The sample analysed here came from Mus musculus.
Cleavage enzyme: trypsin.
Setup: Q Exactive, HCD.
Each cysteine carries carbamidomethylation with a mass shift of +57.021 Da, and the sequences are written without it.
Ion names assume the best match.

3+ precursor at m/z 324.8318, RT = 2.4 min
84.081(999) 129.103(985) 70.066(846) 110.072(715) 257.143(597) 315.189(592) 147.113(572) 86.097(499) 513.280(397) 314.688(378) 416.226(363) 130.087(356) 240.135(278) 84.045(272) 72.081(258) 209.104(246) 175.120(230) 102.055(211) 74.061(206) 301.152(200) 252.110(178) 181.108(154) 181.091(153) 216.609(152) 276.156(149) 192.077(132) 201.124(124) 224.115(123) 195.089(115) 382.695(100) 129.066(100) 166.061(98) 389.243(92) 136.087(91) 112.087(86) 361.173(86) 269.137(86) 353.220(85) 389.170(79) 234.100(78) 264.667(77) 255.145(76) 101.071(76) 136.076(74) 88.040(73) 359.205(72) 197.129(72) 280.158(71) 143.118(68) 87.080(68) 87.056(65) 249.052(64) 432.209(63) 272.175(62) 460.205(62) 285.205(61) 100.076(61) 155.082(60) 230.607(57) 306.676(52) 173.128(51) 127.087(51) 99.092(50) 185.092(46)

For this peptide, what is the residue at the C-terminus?
Arginine (R).

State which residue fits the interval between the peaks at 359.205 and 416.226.
That is a gap of 57.021, so it matches glycine (G) (residue mass 57.021).

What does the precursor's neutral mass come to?
971.474 Da, found by subtracting 1.00728 from the m/z and multiplying the difference by 3.

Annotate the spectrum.
175.120 y1 +R, 272.175 y2 +P, 359.205 y3 +S, 416.226 y4 +G, 513.280 y5 +P, 257.143 y5^2, 382.695 y8^2 +GGH, 301.152 y9^3 +H, 209.104 b2 +AH, 460.205 b5 +GGH, 230.607 b5^2, 255.145 y2-17, 181.108 a2, 432.209 a5, 252.110 HGG internal, 389.170 HGGH internal, 70.066 Imm-P, 110.072 Imm-H, 112.087 Imm-R-17

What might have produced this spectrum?
AHGGHPGSPR
Reliability: 99%